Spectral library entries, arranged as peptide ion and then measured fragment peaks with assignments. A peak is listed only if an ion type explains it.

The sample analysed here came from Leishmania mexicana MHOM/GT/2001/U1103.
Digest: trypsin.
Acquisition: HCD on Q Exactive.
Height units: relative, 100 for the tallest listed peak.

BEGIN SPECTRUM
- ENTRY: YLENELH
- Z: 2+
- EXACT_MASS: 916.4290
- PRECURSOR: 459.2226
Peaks
> 754.375,7.66 y6
> 641.292,26.93 y5
> 623.279,22.84 y5-18
> 512.248,15.11 y4
> 398.204,6.34 y3
> 380.192,7.36 y3-18
> 277.154,14.65 b2
> 269.161,47.26 y2
> 251.150,15.74 y2-18
> 249.159,100.00 a2
END SPECTRUM
How sure: secure

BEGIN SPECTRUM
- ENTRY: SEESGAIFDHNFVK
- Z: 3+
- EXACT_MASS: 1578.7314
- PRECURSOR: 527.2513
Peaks
> 1019.529,6.26 y8
> 906.449,26.66 y7
> 889.428,7.33 y7-17
> 759.379,19.76 y6
> 742.344,4.70 y6-17
> 673.329,7.40 y12-18^2+
> 644.349,23.45 y5
> 545.790,1.73 y9^2+
> 514.202,27.15 int FDHN
> 513.243,3.94 int IFDH
> 507.294,16.22 y4
> 498.244,6.12 y13^3+
> 490.265,4.35 y4-17
> 399.179,7.70 int HNF
> 393.250,6.11 y3
> 367.134,15.22 int DHN
> 361.188,4.24 int NFV
> 345.140,6.61 int ESGA
> 328.112,3.75 b3-18
> 274.102,9.03 int ESG
> 256.092,8.58 int ESG-18
> 246.181,9.02 y2
> 217.081,46.83 b2
> 216.098,22.33 int SGA
> 199.071,11.87 b2-18
> 189.087,100.00 a2
END SPECTRUM
How sure: secure

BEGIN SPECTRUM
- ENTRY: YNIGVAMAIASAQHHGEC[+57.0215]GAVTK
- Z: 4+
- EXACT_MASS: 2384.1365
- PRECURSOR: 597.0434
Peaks
> 1452.667,12.49 y14
> 1381.630,10.42 y13
> 1095.501,34.06 y10
> 958.439,72.17 y9
> 821.381,66.11 y8
> 818.901,12.49 y16^2+
> 803.375,17.65 b8-17
> 783.875,13.72 y15^2+ M+1
> 783.378,12.07 y15^2+
> 732.343,14.31 b7-17
> 726.836,35.57 y14^2+
> 691.314,32.23 y13^2+
> 635.314,18.46 y6
> 603.773,10.71 y11-17^2+
> 601.294,26.49 b6-17
> 548.251,12.95 y10^2+
> 479.725,9.80 y9^2+
> 431.189,13.21 b4-17
> 347.229,18.21 y3
> 341.217,14.60 int IGVA
> 289.096,13.02 int C[+57.0215]GA
> 285.155,15.32 int NIG
> 278.113,100.00 b2
> 274.122,24.83 int AMA
> 270.182,11.10 int IGV
> 261.086,32.50 b2-17
> 250.119,14.43 a2
> 248.161,68.31 y2
> 230.150,15.98 y2-18
> 228.134,61.43 int GVA
> 201.123,17.59 y4-17^2+
END SPECTRUM
How sure: secure